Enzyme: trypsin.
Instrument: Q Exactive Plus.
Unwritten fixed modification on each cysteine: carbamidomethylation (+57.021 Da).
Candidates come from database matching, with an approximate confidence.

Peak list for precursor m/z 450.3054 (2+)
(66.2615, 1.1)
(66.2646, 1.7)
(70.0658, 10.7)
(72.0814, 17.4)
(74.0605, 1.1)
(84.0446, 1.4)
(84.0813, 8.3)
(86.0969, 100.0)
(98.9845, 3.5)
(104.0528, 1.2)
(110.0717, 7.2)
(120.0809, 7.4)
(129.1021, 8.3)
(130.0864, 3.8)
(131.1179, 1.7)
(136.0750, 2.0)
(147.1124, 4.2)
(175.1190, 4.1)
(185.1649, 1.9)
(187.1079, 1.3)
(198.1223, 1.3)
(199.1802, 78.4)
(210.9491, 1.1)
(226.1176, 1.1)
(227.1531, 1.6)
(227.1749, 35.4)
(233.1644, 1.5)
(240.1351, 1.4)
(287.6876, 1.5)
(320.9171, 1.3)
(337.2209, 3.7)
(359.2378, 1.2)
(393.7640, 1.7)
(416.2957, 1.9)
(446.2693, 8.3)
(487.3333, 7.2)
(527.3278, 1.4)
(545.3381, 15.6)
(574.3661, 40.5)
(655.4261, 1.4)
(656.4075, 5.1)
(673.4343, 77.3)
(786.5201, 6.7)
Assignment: LIVSALRK
Assignment confidence: 98%
Alternatives: -
Modifications: none; Molecular formula: C41H78N12O10; Bond coverage: 6 of 7; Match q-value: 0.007; Order taken from the database: L6-R7
Peak annotations: [(86.0969, "imm(L/I)"), (199.1802, "a2"), (673.4343, "y6"), (574.3661, "y5"), (227.1749, "b2"), (72.0814, "imm(V)"), (129.1021, "y1-H2O"), (84.0813, "imm(K-NH3)"), (487.3333, "y4"), (786.5201, "y7"), (656.4075, "y6-NH3"), (147.1124, "y1"), (130.0864, "y1-NH3"), (337.2209, "y6 2+"), (416.2957, "y3"), (393.7640, "y7 2+"), (287.6876, "y5 2+"), (655.4261, "y6-H2O"), (187.1079, "int(VS)")]